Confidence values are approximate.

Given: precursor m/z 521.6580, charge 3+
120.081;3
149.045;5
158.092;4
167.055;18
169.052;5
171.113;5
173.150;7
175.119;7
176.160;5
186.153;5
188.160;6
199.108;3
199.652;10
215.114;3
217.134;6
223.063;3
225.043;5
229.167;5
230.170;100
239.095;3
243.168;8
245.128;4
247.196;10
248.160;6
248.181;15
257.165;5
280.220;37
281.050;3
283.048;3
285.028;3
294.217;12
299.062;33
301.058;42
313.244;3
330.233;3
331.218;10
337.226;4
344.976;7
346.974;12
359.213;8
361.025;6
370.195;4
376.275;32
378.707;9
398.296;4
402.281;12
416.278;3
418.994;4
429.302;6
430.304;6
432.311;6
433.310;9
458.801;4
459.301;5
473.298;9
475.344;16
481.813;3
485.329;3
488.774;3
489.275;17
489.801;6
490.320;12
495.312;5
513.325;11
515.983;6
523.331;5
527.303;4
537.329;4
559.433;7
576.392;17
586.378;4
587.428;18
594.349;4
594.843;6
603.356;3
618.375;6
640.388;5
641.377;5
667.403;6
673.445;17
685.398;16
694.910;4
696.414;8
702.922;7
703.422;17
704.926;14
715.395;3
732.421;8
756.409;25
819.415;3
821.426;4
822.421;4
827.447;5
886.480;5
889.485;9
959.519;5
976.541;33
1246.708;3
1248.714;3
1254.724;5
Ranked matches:
* [TMT6plex]-K[TMT6plex]PFNQNK[TMT6plex] - 0.98
Modified residues: a TMT 6/10/11-plex tag on the N-terminus, a TMT 6/10/11-plex tag on K1 and a TMT 6/10/11-plex tag on K7
Molecular formula: C63[13C]12H122N15[15N]3O17
Calculated monoisotopic mass: 1561.9549 Da
Precursor error: -1.7 ppm
Share of listed intensity explained: 29%
Backbone bonds with an ion: 5 of 6
Protein: Receptor-type tyrosine-protein phosphatase C (PTPRC, P08575)
Protein positions: 674-680
Protein's organism: Homo sapiens
Measured neutral mass: 1561.952 Da
Matched peaks:
| m/z | ion |
|---|---|
| 230.170 | whole tag |
| 976.541 | y6 |
| 376.275 | y1 |
| 587.428 | b1 |
| 294.217 | b1 2+ |
| 490.320 | y2 |
| 473.298 | b4 2+ |
| 732.421 | y4 |
| 559.433 | a1 |
| 515.983 | precursor-NH3 3+ |
| 618.375 | y3 |
| 959.519 | y6-NH3 |
| 537.329 | b5 2+ |
| 594.349 | b6 2+ |
| 120.081 | imm(F) |
| 488.774 | y6 2+ |
| 715.395 | y4-NH3 |
| 416.278 | b3 2+ |

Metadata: Organism: Homo sapiens. Proteolytic enzyme: trypsin. The measurements used Q Exactive as the mass spectrometer and HCD for fragmentation.